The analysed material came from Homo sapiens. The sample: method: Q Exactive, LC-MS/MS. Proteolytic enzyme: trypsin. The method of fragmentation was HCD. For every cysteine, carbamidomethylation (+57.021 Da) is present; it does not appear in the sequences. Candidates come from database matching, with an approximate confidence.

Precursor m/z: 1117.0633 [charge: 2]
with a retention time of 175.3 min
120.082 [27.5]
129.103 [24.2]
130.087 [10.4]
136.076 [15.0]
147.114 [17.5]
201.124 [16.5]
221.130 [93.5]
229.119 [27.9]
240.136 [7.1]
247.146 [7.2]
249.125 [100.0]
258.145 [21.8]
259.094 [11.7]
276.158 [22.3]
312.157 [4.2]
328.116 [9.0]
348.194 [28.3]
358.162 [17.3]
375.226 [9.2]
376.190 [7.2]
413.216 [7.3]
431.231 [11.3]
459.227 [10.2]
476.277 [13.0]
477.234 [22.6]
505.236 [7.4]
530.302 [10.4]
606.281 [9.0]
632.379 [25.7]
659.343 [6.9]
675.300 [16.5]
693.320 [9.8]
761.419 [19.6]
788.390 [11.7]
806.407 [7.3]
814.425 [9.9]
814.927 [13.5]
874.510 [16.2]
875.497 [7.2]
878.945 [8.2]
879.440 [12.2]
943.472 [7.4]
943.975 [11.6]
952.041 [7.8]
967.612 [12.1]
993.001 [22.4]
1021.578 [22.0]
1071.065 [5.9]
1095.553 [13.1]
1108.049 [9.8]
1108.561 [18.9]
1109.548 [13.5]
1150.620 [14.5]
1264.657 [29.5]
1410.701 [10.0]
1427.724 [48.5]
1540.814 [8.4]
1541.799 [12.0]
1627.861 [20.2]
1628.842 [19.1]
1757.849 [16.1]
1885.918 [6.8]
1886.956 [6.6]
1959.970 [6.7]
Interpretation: TFVEESIYNEFLERTVEK [99%]
PTMs: none | Chemical formula: C101H153N23O34 | Monoisotopic mass: 2232.0950 Da | Mass error: +7.6 ppm | Explained intensity: 85% | Protein: Aldehyde dehydrogenase X, mitochondrial (ALDH1B1, P30837) | Location: 325-342 | Species: Homo sapiens | Order not shown by the fragments: T1-F2
What each peak is:
120.082 [27.5] [immonium F]
129.103 [24.2] [y1-H2O]
130.087 [10.4] [y1-NH3]
136.076 [15.0] [immonium Y]
147.114 [17.5] [y1]
201.124 [16.5] [SI internal]
221.130 [93.5] [a2]
229.119 [27.9] [VE internal]
240.136 [7.1] [?]
247.146 [7.2] [FV internal]
249.125 [100.0] [b2]
258.145 [21.8] [y2-H2O]
259.094 [11.7] [EE internal]
276.158 [22.3] [y2]
312.157 [4.2] [?]
328.116 [9.0] [?]
348.194 [28.3] [b3]
358.162 [17.3] [VEE internal]
375.226 [9.2] [y3]
376.190 [7.2] [FVE internal]
413.216 [7.3] [?]
431.231 [11.3] [?]
459.227 [10.2] [b4-H2O]
476.277 [13.0] [y4]
477.234 [22.6] [b4]
505.236 [7.4] [FVEE internal]
530.302 [10.4] [?]
606.281 [9.0] [b5]
632.379 [25.7] [y5]
659.343 [6.9] [?]
675.300 [16.5] [b6-H2O]
693.320 [9.8] [b6]
761.419 [19.6] [y6]
788.390 [11.7] [b7-H2O]
806.407 [7.3] [b7]
814.425 [9.9] [y13++]
814.927 [13.5] [y13++ M+1]
874.510 [16.2] [y7]
875.497 [7.2] [?]
878.945 [8.2] [y14++]
879.440 [12.2] [b14++]
943.472 [7.4] [y15++]
943.975 [11.6] [y15++ M+1]
952.041 [7.8] [?]
967.612 [12.1] [?]
993.001 [22.4] [y16++]
1021.578 [22.0] [y8]
1071.065 [5.9] [?]
1095.553 [13.1] [?]
1108.049 [9.8] [precursor-H2O++]
1108.561 [18.9] [precursor-NH3++]
1109.548 [13.5] [?]
1150.620 [14.5] [y9]
1264.657 [29.5] [y10]
1410.701 [10.0] [y11-NH3]
1427.724 [48.5] [y11]
1540.814 [8.4] [y12]
1541.799 [12.0] [?]
1627.861 [20.2] [y13]
1628.842 [19.1] [?]
1757.849 [16.1] [b14]
1885.918 [6.8] [y15]
1886.956 [6.6] [?]
1959.970 [6.7] [?]